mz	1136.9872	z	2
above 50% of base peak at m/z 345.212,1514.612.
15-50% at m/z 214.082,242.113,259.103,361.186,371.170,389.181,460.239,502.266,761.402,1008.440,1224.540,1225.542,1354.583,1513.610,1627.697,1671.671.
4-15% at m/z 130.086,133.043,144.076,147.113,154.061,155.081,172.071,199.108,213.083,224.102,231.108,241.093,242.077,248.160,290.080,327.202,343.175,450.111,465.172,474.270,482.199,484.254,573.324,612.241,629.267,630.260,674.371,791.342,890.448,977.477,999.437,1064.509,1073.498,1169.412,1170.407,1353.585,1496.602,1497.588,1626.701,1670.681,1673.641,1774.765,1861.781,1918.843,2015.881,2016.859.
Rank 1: (cam)-NSPGSFIC(cam)EC(cam)SSESTLDPTK
Chance of being right: 85%
Chemical formula: C92H145N25O38S2
Intensity explained: 57%
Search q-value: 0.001
Protein's organism: Homo sapiens
Order not shown by the fragments: P3-F6
Ion assignments: y1-17 130.086; imm(C(cam)) 133.043; a1 144.076; y1 147.113; PG internal 155.081; b1 172.071; PT internal 199.108; SPG-18 internal 224.102; a2 231.108; b2-18 241.093; b2-17 242.077; SPG internal 242.113; y2 248.160; b2 259.103; C(cam)E internal 290.080; y3-18 327.202; y3 345.212; PGSF internal 389.181; C(cam)EC(cam) internal 450.111; y4 460.239; b5-18 482.199; PGSFI internal 502.266; y5 573.324; b6-18 629.267; y6 674.371; y7 761.402; y8 890.448; y9 977.477; y10 1064.509; y11 1224.540; y11 isotope 1225.542; y12 1353.585; y12 isotope 1354.583; y13 1513.610; y14 1626.701

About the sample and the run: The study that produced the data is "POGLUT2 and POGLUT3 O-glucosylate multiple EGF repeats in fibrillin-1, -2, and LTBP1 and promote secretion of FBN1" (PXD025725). The origin of the sample is Homo sapiens. Sample details: strain: HEK293T; material: recombinant protein purified from conditioned medium; genotype: wild type; protein: FBN1 N-terminal fragment. The peptides come from proteins digested with trypsin. The measurements used Q Exactive as the mass spectrometer and HCD for fragmentation.